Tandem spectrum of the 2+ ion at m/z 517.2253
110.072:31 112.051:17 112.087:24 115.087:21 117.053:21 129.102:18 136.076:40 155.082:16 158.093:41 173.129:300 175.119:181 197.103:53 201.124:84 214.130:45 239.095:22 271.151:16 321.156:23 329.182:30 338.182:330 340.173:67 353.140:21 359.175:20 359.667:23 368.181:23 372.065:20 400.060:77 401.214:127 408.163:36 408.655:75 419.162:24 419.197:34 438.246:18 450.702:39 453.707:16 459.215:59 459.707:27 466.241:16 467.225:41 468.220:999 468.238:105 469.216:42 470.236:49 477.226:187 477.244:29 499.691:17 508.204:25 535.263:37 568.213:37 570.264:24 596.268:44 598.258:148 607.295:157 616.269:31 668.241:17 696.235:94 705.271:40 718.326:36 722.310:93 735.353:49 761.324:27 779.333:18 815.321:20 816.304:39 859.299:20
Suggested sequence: SIQHS(ph)PER
Chance of being right: 0.99
Formula: C39H65N14O17P | Matched intensity: 35% | Protein match: Bcl-2-associated transcription factor 1 (BCLAF1, Q9NYF8) | Organism: Homo sapiens
Peak annotations: imm(H) at 110.072 | imm(R-NH3) at 112.087 | y1-NH3 at 158.093 | a2 at 173.129 | y1 at 175.119 | b2 at 201.124 | b3 at 329.182 | y5++ at 353.140 | y6-H3PO4++ at 368.181 | y3 at 401.214 | y6-H2O++ at 408.163 | y6-NH3++ at 408.655 | a4 at 438.246 | b4 at 466.241 | precursor-H3PO4++ at 468.238 | y4-H3PO4 at 470.236 | b5-H3PO4 at 535.263 | y4 at 568.213 | y5-H3PO4 at 607.295 | y5 at 705.271 | y6-H3PO4 at 735.353 | y6-H2O at 815.321 | y6-NH3 at 816.304

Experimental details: Sample from Homo sapiens. Recorded for this sample: material: brain tissue, CA1 field of hippocampus; clinical group: Alzheimer's disease (Braak stage III-IV); extract: Fe(III)-IMAC phosphopeptide enrichment. Cleaved with trypsin. Acquisition: HCD on Q Exactive HF.